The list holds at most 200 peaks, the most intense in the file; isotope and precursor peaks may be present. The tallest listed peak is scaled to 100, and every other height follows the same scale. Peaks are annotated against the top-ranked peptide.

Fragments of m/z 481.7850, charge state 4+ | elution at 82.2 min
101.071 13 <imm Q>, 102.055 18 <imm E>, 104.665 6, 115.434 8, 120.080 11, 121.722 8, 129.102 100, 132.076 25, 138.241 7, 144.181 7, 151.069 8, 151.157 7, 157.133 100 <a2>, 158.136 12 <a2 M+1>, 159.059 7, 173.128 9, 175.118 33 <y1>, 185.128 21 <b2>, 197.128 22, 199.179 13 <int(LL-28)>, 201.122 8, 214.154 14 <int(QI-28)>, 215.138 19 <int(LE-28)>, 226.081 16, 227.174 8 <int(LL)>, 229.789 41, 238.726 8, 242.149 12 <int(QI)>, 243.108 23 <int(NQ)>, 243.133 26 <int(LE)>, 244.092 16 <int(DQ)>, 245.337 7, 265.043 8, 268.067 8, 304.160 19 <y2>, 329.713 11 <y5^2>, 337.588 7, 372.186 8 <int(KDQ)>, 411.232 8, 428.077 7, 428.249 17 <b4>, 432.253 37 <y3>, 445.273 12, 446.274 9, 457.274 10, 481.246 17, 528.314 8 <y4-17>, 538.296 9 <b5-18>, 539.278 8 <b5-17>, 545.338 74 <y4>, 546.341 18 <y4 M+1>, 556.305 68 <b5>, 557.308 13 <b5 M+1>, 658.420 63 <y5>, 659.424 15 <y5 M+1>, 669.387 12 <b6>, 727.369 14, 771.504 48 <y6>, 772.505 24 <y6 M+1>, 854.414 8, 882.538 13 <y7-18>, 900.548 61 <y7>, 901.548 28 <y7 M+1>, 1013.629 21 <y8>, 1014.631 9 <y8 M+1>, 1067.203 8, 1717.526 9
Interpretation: ALKDQINQLELLLKER
Chance of being right: 99%
Modifications: none
Elemental formula: C85H150N24O26
Monoisotopic mass: 1923.1153 Da
Error: -2.3 ppm
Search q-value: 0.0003

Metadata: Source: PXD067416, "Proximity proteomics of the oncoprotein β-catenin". This sample is of Homo sapiens origin. enzyme=trypsin. How were the spectra acquired? On LTQ Orbitrap Velos, using HCD.